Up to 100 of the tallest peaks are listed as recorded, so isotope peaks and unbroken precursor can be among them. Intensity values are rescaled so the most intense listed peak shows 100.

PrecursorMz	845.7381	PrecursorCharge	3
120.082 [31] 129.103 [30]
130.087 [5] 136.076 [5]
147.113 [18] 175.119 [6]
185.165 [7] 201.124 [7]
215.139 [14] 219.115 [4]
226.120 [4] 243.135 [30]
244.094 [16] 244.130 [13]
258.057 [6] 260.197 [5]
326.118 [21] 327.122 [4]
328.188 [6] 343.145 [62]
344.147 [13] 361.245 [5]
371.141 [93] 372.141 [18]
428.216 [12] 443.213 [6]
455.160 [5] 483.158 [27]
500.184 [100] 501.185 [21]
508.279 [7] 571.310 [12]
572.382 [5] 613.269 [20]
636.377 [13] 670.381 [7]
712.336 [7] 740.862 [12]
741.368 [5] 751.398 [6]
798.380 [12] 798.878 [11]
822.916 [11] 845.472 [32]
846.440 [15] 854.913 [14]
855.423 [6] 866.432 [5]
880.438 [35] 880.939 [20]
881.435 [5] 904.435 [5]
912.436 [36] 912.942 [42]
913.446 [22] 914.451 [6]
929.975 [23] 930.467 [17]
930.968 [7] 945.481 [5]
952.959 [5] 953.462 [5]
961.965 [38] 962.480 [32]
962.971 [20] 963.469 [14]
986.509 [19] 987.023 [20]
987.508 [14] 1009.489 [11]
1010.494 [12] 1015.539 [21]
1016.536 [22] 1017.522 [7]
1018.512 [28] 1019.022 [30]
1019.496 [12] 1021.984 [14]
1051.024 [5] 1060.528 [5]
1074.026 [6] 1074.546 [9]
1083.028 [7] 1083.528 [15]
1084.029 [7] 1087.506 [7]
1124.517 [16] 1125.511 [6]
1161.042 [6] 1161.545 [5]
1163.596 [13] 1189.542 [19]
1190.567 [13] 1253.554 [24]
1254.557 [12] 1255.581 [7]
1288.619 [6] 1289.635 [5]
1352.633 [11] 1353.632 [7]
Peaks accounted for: 147.113 (y1 +K), 260.197 (y2 +L), 361.245 (y3 +T), 508.279 (y4 +M(+15.99)), 636.377 (y5 +K), 751.398 (y6 +D), 880.438 (y7 +E), 1009.489 (y8 +E), 1124.517 (y9 +D), 1253.554 (y10 +E), 1352.633 (y11 +V), 740.862 (y12^2 +K), 798.380 (y13^2 +D), 854.913 (y14^2 +L), 912.436 (y15^2 +D), 961.965 (y16^2 +V), 1018.512 (y17^2 +L), 1083.028 (y18^2 +E), 258.057 (b2 +C(+57.02)N(-17.03)), 371.141 (b3 +L), 500.184 (b4 +E), 613.269 (b5 +L), 712.336 (b6 +V), 129.103 (y1-H2O), 130.087 (y1-NH3), 572.382 (y5-CH4SO), 822.916 (y14-CH4SO^2), 929.975 (y16-CH4SO^2), 952.959 (y16-H2O^2), 986.509 (y17-CH4SO^2), 1074.026 (y18-H2O^2), 483.158 (b4-NH3), 343.145 (a3), 215.139 (internal-TL), 243.135 (internal-LE), 244.130 (internal-DK), 328.188 (internal-LVD), 344.147 (internal-DLD), 443.213 (internal-VDLD), 372.141 (b3 13C), 501.185 (b4 13C), 741.368 (y12^2 13C), 798.878 (y13^2 13C), 881.435 (y7 13C), 912.942 (y15^2 13C), 913.446 (y15^2 13C2), 953.462 (y16-H2O^2 13C), 1010.494 (y8 13C), 1019.022 (y17^2 13C), 1083.528 (y18^2 13C), 1084.029 (y18^2 13C2), 1125.511 (y9 13C), 1254.557 (y10 13C), 1353.632 (y11 13C)
Call: C(+57.02)N(-17.03)LELVDLDKVEDEEDKM(+15.99)TLK (75%)

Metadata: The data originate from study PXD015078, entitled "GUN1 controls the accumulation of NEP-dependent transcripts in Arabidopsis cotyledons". This sample is of Arabidopsis thaliana origin. Sample conditions: strain: Col-0; genotype: wild type; material: seedlings (cotyledons); treatment: lincomycin; time: 6 days after sowing; extract: soluble protein fraction. Digested with trypsin. Measured on Q Exactive.